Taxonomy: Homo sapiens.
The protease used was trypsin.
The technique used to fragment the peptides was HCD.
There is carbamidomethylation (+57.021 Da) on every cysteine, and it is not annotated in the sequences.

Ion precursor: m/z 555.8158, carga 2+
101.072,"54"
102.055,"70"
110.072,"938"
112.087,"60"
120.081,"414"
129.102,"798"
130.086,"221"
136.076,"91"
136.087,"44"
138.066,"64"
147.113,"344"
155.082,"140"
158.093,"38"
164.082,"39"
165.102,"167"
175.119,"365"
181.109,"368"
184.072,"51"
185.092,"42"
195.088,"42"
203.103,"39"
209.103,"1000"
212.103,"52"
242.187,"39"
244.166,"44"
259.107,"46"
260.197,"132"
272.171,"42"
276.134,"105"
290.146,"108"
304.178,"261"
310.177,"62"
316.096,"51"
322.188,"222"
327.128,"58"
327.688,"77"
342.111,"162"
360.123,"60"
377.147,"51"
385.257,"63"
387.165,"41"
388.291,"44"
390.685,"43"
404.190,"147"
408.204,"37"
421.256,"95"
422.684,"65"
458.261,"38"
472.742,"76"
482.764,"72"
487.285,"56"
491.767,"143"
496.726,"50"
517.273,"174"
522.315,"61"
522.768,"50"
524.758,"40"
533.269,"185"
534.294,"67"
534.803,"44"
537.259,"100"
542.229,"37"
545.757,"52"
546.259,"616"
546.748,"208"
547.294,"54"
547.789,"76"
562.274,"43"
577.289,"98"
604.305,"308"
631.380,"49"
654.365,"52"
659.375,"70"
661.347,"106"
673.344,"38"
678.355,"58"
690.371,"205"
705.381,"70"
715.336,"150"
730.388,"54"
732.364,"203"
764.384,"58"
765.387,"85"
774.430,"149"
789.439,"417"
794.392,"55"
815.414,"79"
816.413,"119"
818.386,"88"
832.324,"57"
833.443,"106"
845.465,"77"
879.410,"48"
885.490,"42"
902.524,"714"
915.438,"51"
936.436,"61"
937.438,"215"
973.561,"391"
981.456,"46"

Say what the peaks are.
147.113 y1 +K
577.289 y4 +CNR
690.371 y5 +I
789.439 y6 +V
902.524 y7 +I
973.561 y8 +A
487.285 y8^2+
209.103 b2 +HA
322.188 b3 +I
421.256 b4 +V
482.764 b8^2+
129.102 y1-H2O
130.086 y1-NH3
673.344 y5-NH3
885.490 y7-NH3
304.178 b3-H2O
181.109 a2
110.072 Imm-H
112.087 Imm-R-NH3

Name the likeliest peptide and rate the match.
HAIVICNRK (prob. 0.99)